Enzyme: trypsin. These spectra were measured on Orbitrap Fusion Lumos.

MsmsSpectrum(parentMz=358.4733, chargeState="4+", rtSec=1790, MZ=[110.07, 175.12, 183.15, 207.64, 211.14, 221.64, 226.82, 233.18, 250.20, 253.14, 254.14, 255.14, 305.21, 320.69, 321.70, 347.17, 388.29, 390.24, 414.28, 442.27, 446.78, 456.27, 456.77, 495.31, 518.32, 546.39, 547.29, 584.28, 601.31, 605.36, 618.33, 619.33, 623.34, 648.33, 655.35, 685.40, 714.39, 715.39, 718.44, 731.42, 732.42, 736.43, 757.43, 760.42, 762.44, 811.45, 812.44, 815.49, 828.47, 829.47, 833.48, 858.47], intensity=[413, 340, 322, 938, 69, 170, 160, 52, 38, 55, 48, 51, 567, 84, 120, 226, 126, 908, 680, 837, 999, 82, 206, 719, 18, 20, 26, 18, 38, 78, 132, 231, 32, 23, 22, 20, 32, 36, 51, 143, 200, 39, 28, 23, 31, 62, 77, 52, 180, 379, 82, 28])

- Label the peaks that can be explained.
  [(175.12, "y1+ +R"), (347.17, "y3+ +GD"), (390.24, "y4++ +K(tmtpro)"), (446.78, "y5++ +L"), (495.31, "y6++ +P"), (442.27, "b1+ +(tmtpro)-H"), (221.64, "b1++"), (762.44, "y4-NH3+"), (414.28, "a1+"), (183.15, "internal PL-CO"), (211.14, "internal PL"), (546.39, "internal LK(tmtpro)"), (605.36, "internal K(tmtpro)GD"), (718.44, "internal LK(tmtpro)GD"), (815.49, "internal PLK(tmtpro)GD"), (110.07, "Imm-H"), (305.21, "tag ion")]

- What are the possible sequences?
  (tmtpro)-HPLK(tmtpro)GDR (confidence 98%)